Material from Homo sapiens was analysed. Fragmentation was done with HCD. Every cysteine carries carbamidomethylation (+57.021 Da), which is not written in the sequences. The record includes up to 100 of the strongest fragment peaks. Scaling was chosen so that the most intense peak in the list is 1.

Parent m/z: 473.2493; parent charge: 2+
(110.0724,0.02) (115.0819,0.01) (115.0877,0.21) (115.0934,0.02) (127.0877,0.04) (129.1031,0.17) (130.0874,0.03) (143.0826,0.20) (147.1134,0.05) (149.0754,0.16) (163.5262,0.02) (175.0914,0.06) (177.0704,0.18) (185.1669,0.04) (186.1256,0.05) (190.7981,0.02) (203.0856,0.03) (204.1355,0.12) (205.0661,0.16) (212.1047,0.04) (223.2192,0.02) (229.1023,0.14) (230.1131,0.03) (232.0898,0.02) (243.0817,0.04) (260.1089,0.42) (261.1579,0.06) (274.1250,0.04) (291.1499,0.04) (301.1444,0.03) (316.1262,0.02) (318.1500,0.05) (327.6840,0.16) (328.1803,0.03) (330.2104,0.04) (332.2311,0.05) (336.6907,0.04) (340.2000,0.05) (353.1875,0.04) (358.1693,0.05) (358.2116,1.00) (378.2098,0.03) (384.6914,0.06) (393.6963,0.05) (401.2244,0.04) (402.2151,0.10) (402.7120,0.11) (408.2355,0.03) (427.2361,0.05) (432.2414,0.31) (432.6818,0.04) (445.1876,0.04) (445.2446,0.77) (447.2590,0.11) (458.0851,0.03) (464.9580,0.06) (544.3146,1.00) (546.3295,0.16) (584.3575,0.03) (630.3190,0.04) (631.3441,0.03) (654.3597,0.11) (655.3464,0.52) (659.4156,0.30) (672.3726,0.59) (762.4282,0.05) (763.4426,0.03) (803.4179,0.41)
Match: AAMQVSPGGK
Conf.: confident
Modifications: none
Calculated monoisotopic mass: 944.4750 Da
Mass error: +9.6 ppm
Matched intensity: 70%
From protein: Transcription factor SOX-5 (SOX5, P35711)
Protein positions: 347-356
Taxon: Homo sapiens
Stretches of unproven order: none
Marked peaks: 115.0877 -> a2, 129.1031 -> y1-H2O, 130.0874 -> y1-NH3, 143.0826 -> b2, 147.1134 -> y1, 175.0914 -> int AM-CO, 186.1256 -> y2-H2O, 203.0856 -> int AM, 204.1355 -> y2, 212.1047 -> int PGG, 260.1089 -> int MQ, 261.1579 -> y3, 274.1250 -> b3, 327.6840 -> y7-H2O^2, 328.1803 -> y7-NH3^2, 336.6907 -> y7^2, 340.2000 -> y4-H2O, 358.2116 -> y4, 393.6963 -> y8-NH3^2, 402.2151 -> y8^2, 427.2361 -> y5-H2O, 445.2446 -> y5, 544.3146 -> y6, 654.3597 -> y7-H2O, 655.3464 -> y7-NH3, 672.3726 -> y7, 803.4179 -> y8